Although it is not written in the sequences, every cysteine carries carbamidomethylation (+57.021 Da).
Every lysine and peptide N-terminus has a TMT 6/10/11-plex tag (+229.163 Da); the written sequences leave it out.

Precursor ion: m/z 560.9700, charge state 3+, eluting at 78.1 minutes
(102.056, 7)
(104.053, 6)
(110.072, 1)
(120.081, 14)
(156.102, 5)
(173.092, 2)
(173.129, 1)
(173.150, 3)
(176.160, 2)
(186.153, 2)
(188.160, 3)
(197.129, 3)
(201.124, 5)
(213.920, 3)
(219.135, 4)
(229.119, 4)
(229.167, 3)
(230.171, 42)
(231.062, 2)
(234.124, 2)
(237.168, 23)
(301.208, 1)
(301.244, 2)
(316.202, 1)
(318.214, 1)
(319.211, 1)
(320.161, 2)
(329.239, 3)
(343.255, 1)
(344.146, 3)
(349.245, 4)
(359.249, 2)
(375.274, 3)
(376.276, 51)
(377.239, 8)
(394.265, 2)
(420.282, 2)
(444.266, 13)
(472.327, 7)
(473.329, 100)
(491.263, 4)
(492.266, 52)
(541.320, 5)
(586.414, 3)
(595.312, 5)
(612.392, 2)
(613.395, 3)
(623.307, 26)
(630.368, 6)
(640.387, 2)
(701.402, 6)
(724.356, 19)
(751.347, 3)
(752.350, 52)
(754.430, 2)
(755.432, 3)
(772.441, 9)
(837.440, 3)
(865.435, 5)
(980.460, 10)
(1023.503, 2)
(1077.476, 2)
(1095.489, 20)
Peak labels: 102.056 -> Imm-E, 104.053 -> Imm-M, 120.081 -> Imm-F, 201.124 -> int(LD-CO), 229.119 -> int(LD), 230.171 -> tag ion, 231.062 -> int(DD), 237.168 -> y2++, 344.146 -> int(LDD), 349.245 -> a1, 359.249 -> y1-NH3, 376.276 -> y1, 377.239 -> b1, 473.329 -> y2, 492.266 -> b2, 586.414 -> y3, 623.307 -> b3, 724.356 -> a4, 752.350 -> b4, 837.440 -> a5, 865.435 -> b5, 980.460 -> b6, 1077.476 -> b7-H2O, 1095.489 -> b7
Ranked matches: {"FDMELDDLPK": "very strong"}
Mods: only the fixed ones
Error: +2.1 ppm
Bonds covered: 9 of 9
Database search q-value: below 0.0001
Order not shown by the fragments: none

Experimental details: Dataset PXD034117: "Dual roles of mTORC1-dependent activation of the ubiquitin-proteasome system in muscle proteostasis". Taxon: Mus musculus. Sample details: material: skeletal muscle. enzyme=trypsin. MS instrument: Q Exactive HF.